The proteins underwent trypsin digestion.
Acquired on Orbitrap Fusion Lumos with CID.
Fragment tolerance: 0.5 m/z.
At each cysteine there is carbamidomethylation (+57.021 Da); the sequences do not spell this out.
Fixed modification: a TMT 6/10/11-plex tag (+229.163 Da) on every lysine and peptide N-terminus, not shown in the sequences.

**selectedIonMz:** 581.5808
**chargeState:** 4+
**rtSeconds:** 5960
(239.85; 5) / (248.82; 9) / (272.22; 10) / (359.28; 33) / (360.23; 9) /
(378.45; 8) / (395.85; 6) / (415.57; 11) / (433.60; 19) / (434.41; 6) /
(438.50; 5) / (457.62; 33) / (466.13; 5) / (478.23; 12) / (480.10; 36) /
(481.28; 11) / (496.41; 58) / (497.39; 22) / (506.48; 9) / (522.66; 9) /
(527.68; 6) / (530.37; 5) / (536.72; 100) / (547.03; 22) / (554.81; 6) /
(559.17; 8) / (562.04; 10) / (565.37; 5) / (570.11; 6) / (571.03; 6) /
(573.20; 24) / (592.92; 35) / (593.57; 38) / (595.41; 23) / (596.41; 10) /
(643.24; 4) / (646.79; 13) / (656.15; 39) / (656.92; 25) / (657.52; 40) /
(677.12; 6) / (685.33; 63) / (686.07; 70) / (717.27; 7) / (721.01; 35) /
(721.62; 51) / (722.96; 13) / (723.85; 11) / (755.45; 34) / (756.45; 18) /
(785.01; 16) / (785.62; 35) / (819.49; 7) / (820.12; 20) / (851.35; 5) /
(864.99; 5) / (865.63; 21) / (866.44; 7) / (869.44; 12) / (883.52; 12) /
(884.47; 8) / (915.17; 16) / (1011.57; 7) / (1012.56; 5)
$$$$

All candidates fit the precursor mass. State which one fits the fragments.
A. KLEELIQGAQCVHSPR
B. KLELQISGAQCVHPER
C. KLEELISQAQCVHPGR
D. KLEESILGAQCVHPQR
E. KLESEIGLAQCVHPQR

The answer is A, KLEELIQGAQCVHSPR. Per candidate, the matched b and y ions number 22 for A, 4 for B, 8 for C, 3 for D and 3 for E.

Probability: 0.99
Identified fragments:
536.72 → b5++
496.41 → y4
656.15 → b13+++
480.10 → b4++
721.01 → b9++
592.92 → b6++
755.45 → y6
359.28 → y3
595.41 → y5
497.39 → y4 M+1
756.45 → y6 M+1
785.01 → b10++
883.52 → y7
415.57 → b3++
272.22 → y2
596.41 → y5 M+1
360.23 → y3 M+1
506.48 → y9++
248.82 → y4++
378.45 → y6++
884.47 → y7 M+1
1011.57 → y9
1012.56 → y9 M+1
864.99 → b11++